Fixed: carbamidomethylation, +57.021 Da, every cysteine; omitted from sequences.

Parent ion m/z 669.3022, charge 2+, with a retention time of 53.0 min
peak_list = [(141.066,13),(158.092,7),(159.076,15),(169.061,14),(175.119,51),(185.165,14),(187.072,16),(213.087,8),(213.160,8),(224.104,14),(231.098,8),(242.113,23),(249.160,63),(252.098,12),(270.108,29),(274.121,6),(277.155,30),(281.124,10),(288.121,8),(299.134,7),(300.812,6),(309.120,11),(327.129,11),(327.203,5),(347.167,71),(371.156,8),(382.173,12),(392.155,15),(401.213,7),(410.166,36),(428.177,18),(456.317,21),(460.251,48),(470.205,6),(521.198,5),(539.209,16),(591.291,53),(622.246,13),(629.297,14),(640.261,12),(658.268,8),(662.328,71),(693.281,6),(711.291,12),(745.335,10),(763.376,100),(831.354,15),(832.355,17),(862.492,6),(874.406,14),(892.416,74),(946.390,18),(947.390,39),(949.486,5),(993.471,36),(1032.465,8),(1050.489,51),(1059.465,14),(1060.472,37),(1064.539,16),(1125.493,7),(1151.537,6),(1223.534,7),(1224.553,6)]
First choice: EGTGTETAMIGDR (confidence 99%)
Formula: C52H88N16O23S | Theoretical neutral mass: 1336.5929 Da | Precursor error: -2.3 ppm | Intensity explained: 54% | Bond coverage: 10 of 12 | Protein: Peptidyl-prolyl cis-trans isomerase FKBP4 (Fkbp4, Q9QVC8) | Protein's organism: Rattus norvegicus | Observed mass: 1336.590 Da
What each peak is:
158.092 y1-NH3
159.076 a2
169.061 b2-H2O
175.119 y1
187.072 b2
213.087 int. TE-H2O
231.098 int. TE
270.108 b3-H2O
288.121 b3
327.129 b4-H2O
347.167 y3
428.177 b5-H2O
460.251 y4
591.291 y5
658.268 b7-H2O
662.328 y6
763.376 y7
874.406 y8-H2O
892.416 y8
993.471 y9
1050.489 y10
1151.537 y11

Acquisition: Derived from Rattus norvegicus. Sample conditions: strain: Sprague-Dawley; material: liver; treatment: disulfiram; dose: 100 mg/kg body weight; medium: standard diet; time: 12 weeks. Proteolysis: trypsin. Spectra were recorded on Q Exactive using HCD fragmentation.